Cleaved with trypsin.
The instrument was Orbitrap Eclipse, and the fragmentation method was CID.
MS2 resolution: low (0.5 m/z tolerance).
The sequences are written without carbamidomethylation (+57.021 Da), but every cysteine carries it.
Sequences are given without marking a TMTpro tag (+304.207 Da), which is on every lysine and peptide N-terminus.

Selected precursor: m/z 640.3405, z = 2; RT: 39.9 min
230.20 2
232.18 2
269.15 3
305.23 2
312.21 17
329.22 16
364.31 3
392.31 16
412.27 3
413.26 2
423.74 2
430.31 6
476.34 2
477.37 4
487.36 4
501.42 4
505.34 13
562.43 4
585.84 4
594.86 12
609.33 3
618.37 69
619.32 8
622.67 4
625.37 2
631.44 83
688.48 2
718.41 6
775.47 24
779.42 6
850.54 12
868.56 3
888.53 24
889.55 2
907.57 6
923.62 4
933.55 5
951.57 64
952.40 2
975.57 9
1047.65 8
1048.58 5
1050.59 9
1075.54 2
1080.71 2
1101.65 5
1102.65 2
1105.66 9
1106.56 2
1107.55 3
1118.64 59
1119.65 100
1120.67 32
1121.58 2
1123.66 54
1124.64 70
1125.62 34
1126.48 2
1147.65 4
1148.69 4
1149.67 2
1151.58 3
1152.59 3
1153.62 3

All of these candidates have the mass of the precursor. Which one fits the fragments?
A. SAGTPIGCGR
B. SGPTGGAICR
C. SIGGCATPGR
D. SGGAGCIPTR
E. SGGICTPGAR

Choose C, SIGGCATPGR. A count of matched b and y ions gives 7 for A, 3 for B, 16 for C, 4 for D and 6 for E.

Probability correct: 0.99
Matched peaks:
232.18	y2+
312.21	y3-NH3+
329.22	y3+
364.31	a1+
392.31	b1+
412.27	y4-H2O+
430.31	y4+
477.37	a2+
487.36	b2-H2O+
501.42	y5+
505.34	b2+
562.43	b3+
631.44	prec-H2O++
718.41	y7+
775.47	y8+
779.42	b5+
850.54	b6+
888.53	y9+
889.55	y9+ M+1
923.62	a7+
933.55	b7-H2O+
951.57	b7+
952.40	b7+ M+1
1048.58	b8+
1105.66	b9+
1106.56	b9+ M+1